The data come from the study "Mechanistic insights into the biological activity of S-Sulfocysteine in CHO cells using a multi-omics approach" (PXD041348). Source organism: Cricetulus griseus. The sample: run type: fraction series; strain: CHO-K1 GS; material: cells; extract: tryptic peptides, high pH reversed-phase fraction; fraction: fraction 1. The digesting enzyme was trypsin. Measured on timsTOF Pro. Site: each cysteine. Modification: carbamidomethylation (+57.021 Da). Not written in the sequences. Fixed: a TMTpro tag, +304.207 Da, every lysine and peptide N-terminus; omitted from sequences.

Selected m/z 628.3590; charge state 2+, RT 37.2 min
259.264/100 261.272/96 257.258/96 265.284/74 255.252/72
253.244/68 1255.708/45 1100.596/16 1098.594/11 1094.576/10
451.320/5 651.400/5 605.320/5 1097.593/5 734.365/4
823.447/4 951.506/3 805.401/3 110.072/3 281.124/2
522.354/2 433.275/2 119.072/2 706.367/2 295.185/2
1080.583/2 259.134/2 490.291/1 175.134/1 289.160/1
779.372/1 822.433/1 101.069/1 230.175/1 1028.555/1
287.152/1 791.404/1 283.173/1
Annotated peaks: 451.320 = y1 | 522.354 = y2 | 651.400 = y3 | 823.447 = y5 | 433.275 = b2 | 490.291 = b3 | 605.320 = b4 | 734.365 = b5 | 805.401 = b6 | 706.367 = a5 | 1255.708 = parent
Rank 1: AGGDEAK
Confidence in the match: 90%
Close rivals: none in contention
Modifications: only the fixed ones
Formula: C41[13C]14H92N10[15N]4O18
Theoretical neutral mass: 1254.7065 Da
Explained intensity: 12%